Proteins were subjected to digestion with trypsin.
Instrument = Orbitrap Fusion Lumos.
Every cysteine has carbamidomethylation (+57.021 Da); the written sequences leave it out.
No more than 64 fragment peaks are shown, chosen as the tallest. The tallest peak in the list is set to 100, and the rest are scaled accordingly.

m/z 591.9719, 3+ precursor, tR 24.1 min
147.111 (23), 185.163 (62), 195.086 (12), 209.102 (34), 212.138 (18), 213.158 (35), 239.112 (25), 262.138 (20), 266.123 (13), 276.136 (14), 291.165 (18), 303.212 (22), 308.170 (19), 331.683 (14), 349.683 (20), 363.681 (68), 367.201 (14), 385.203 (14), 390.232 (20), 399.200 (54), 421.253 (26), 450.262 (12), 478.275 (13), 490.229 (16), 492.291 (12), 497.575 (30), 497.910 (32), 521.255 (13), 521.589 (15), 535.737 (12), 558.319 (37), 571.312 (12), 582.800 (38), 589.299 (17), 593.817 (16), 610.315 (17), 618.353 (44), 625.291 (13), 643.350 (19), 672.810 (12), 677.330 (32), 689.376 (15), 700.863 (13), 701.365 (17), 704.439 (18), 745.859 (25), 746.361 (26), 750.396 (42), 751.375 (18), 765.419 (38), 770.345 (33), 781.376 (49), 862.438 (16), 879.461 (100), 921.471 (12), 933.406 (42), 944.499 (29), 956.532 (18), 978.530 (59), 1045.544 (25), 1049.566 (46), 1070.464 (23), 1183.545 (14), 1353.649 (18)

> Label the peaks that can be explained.
147.111 -> y1 +K, 262.138 -> y2 +D, 390.232 -> y3 +K, 610.315 -> y5 +GY, 770.345 -> y6 +C, 933.406 -> y7 +Y, 1070.464 -> y8 +H, 535.737 -> y8(2+), 1183.545 -> y9 +L, 1353.649 -> y11 +GI, 677.330 -> y11(2+), 745.859 -> y12(2+) +H, 497.575 -> y12(3+), 781.376 -> y13(2+) +A, 521.255 -> y13(3+), 213.158 -> b2 +VL, 421.253 -> b4 +AH, 478.275 -> b5 +G, 704.439 -> b7 +IL, 582.800 -> b10(2+) +HYC, 185.163 -> a2, 266.123 -> int AHG, 308.170 -> int HGI, 497.910 -> y12(3+) 13C, 521.589 -> y13(3+) 13C, 746.361 -> y12(2+) 13C

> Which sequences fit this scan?
1. VLAHGILHYCGYKDK, 0.99
Likely co-fragmented peptide: M(+15.99)KVDVHAVNFTVDRK (3+, m/z 592.31): 276.136 -> b2, 303.212 -> y2, 490.229 -> b4, 589.299 -> b5, 618.353 -> y5, 765.419 -> y6, 879.461 -> y7, 978.530 -> y8, 1049.566 -> y9